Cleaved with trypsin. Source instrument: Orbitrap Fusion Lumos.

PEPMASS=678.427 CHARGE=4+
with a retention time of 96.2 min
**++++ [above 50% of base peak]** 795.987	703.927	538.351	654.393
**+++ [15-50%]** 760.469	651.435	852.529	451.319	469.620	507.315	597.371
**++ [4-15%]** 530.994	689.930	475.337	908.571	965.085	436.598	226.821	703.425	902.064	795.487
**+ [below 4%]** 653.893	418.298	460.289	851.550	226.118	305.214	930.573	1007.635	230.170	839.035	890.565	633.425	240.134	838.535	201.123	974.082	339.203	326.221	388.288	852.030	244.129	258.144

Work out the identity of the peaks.
ion	m/z
b9(2+)	795.987
b7(2+)	703.927
y2	538.351
b6(2+)	654.393
b8(2+)	760.469
y3	651.435
b10(2+)	852.529
y1	451.319
b5(2+)	597.371
b3(2+)	475.337
y6	908.571
b13-18(2+)	965.085
b11(2+)	902.064
b1	418.298
y5	851.550
int VGS-18	226.118
intact tag	305.214
b12(2+)	930.573
y7	1007.635
y6-18	890.565
y3-18	633.425
int GSL-18	240.134
int SL	201.123
b13(2+)	974.082
y3(2+)	326.221
int VGS	244.129
int GSL	258.144

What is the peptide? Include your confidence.
(+304.21)-LVK(+304.21)EDNVIAIVGSLLSK(+304.21)
Confidence: 0.99
Other contenders: none

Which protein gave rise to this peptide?
Branched-chain amino acid transport system substrate-binding protein (livJ, Q6MGQ1), residues 236 to 252.

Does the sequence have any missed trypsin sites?
1, after K3.

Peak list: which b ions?
b1, b3, b5, b6, b7, b8, b9, b10, b11, b12 and b13.